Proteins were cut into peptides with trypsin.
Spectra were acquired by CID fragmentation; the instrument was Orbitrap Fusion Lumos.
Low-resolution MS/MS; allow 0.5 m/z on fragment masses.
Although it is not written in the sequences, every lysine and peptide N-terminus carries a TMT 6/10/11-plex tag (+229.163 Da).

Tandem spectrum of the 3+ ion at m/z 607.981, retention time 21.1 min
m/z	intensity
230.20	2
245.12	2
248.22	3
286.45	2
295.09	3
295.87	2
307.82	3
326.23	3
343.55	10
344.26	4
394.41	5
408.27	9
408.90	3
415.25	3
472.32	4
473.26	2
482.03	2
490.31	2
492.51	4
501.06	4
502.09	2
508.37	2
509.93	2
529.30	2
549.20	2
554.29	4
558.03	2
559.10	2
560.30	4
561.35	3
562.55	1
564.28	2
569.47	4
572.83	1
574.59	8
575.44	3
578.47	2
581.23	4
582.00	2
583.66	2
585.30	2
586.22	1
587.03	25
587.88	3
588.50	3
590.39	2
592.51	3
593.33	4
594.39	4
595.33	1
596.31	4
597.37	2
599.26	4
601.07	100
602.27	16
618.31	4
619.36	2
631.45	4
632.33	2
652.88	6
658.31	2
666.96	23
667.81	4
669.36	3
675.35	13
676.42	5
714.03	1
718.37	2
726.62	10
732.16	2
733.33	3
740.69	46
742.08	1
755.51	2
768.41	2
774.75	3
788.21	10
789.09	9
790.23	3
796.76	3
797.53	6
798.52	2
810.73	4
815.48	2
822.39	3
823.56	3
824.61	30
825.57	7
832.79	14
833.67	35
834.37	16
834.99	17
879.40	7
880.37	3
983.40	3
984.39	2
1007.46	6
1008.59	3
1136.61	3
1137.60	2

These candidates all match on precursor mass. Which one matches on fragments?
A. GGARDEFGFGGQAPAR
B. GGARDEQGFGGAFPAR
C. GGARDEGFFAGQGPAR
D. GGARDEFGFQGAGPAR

B

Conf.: high
Fragment matches:
- b(5)^2+, 343.55
- b(2), 344.26
- b(6)^2+, 408.27
- b(3), 415.25
- y(6), 618.31
- y(6) isotope, 619.36
- b(11)^2+, 631.45
- b(12)^2+, 666.96
- b(5)-NH3, 669.36
- y(7), 675.35
- y(7) isotope, 676.42
- b(13)^2+, 740.69
- y(15)^2+, 768.41
- y(8), 822.39
- b(15)^2+, 824.61
- y(9), 879.40
- y(9) isotope, 880.37
- y(10), 1007.46
- y(10) isotope, 1008.59
- y(11), 1136.61
- y(11) isotope, 1137.60